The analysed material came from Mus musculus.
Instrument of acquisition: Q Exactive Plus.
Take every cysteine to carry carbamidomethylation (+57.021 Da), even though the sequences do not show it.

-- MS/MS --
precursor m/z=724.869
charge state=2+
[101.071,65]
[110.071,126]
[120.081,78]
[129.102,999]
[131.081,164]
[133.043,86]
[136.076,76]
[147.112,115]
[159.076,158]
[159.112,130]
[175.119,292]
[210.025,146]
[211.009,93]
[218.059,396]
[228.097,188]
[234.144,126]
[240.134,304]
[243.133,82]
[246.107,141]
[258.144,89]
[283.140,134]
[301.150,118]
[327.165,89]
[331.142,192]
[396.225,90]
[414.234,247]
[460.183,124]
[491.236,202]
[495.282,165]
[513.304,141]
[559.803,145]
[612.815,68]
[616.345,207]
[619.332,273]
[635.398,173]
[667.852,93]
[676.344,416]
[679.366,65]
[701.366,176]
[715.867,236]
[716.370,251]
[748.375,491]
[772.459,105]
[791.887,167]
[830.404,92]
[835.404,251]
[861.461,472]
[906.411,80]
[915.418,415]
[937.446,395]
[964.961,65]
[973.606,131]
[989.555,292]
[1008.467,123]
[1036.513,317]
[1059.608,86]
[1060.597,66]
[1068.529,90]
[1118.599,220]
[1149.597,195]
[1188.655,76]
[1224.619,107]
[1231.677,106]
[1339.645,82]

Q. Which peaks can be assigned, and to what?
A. 175.119 -> y1; 491.236 -> y4; 619.332 -> y5; 748.375 -> y6; 861.461 -> y7; 989.555 -> y8; 495.282 -> y8^2+; 1118.599 -> y9; 559.803 -> y9^2+; 1231.677 -> y10; 616.345 -> y10^2+; 218.059 -> b2; 331.142 -> b3; 460.183 -> b4; 701.366 -> b6; 830.404 -> b7; 715.867 -> p-H2O^2+; 101.071 -> immonium Q; 133.043 -> immonium C(cam); 716.370 -> p-H2O^2+ isotope

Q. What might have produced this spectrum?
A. GCLEKIEKGQMR
Confidence: 0.99
Could also be: n/a

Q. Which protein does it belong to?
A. Poly [ADP-ribose] polymerase 1 (Parp1, P11103), residues 127 to 138.

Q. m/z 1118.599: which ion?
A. Assignment for m/z 1118.599: y9, i.e. the last 9 residues (EKIEKGQMR), charge 1+.